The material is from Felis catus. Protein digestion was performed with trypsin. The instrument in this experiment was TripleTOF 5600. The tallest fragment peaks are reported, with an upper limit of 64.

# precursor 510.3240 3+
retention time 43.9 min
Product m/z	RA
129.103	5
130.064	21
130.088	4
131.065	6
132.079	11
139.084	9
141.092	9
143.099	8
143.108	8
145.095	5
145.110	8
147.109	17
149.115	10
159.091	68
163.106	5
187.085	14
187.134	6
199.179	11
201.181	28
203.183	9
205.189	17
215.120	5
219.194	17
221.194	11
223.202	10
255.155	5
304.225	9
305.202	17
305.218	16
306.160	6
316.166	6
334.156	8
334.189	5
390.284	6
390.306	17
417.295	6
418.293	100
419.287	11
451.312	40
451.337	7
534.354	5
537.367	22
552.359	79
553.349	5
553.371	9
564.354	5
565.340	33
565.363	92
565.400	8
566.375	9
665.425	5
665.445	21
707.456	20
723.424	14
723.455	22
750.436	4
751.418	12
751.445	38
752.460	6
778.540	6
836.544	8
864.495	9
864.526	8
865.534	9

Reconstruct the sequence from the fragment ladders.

Precursor m/z 510.3240, charge 3+, neutral mass 1527.950 Da.

Beginning at water plus a proton (19.018), read the y ions from the C-terminus:
y1 451.312: +432.294 = K(+304.21)
y2 552.359: +101.047 = T
y3 665.445: +113.086 = L/I
y4 778.540: +113.095 = L/I
The gap from the last y ion to the whole peptide (MH+) is 750.42, which corresponds to residues not identified by this step

b ions, from the N-terminus, starting at a proton (1.007):
b1 418.293: +417.286 = L/I with the terminal +304.21
b2 565.363: +147.070 = F
b3 751.445: +186.082 = W
b4 864.526: +113.081 = L/I
Beyond the last b ion, up to the whole peptide (MH+, less water): 646.42 = residues not identified by this step

Answer: the peptide is (+304.21)-IFWLITK(+304.21), with calculated mass 1527.964 Da. The mass differences alone cannot distinguish L from I.

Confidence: 99%
Identified fragments:
- 159.091: imm(W)
- 390.306: a1
- 418.293: b1
- 451.312: y1
- 534.354: y2-H2O
- 537.367: a2
- 552.359: y2
- 565.363: b2
- 665.445: y3
- 723.455: a3
- 751.445: b3
- 778.540: y4
- 864.526: b4